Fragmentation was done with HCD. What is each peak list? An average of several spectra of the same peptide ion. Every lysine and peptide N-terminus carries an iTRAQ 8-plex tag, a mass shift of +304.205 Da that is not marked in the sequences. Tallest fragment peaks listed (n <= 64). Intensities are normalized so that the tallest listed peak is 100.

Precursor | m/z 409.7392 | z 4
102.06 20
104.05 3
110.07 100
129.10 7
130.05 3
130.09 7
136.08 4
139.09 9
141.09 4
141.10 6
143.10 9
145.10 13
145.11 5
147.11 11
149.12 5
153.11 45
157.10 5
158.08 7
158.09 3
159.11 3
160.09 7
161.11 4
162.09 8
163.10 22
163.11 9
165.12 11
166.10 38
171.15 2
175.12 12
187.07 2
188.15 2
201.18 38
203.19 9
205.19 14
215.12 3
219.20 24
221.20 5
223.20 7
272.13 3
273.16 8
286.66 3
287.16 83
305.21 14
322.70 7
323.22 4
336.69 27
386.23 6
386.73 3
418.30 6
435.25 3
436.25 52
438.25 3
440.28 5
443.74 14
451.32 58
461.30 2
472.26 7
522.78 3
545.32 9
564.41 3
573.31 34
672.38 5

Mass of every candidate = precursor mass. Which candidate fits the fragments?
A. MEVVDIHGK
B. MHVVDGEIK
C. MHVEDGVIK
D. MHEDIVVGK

MHVVDGEIK, labeled B. Ion matches (b and y): 2 for A, 10 for B, 7 for C and 4 for D.

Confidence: high, 99%
What each peak is: 102.06 -> Imm-E, 104.05 -> Imm-M, 110.07 -> Imm-H, 187.07 -> int. GE, 272.13 -> int. VDG, 287.16 -> b2++, 305.21 -> intact tag, 336.69 -> b3++, 386.23 -> b4++, 386.73 -> b4++ 13C, 436.25 -> b1+, 443.74 -> b5++, 451.32 -> y1+, 472.26 -> b6++, 545.32 -> a2+, 564.41 -> y2+, 573.31 -> b2+, 672.38 -> b3+